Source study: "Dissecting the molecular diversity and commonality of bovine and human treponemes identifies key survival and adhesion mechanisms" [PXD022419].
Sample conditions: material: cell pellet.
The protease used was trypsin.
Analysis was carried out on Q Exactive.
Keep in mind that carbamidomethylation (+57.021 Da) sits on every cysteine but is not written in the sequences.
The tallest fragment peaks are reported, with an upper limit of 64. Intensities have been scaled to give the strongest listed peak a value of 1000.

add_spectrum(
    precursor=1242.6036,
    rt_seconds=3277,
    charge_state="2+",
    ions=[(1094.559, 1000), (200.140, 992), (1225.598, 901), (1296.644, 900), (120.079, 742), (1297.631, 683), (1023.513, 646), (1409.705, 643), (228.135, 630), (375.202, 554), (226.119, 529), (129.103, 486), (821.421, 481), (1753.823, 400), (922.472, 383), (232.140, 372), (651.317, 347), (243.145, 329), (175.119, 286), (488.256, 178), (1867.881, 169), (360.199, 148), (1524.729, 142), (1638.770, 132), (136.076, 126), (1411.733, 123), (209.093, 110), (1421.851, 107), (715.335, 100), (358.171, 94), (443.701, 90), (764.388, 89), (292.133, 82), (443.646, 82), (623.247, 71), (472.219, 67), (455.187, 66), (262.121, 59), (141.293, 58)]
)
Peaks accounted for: 120.08: immonium F, 136.08: immonium Y, 175.12: y1, 200.14: a2, 228.14: b2, 232.14: y2, 243.15: int NK, 358.17: b3-17, 360.20: y3, 375.20: b3, 472.22: b4-17, 488.26: y4, 651.32: y5, 715.34: b6-17, 821.42: y7, 922.47: y8, 1023.51: y9, 1094.56: y10, 1225.60: y11, 1296.64: y12, 1409.71: y13, 1524.73: y14, 1638.77: y15, 1867.88: y17
Suggested sequence: NLFNKDNNDIAMATTGLYQQGR
Certainty: 99%
Not ruled out: none found
Chemical formula: C105H166N32O36S; Explained intensity: 77%; Bonds covered: 17 of 21; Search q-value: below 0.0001; Neutral mass: 2483.193 Da; Stretches of unproven order: N1-L2, N4-K5, D6-N7, G16-L17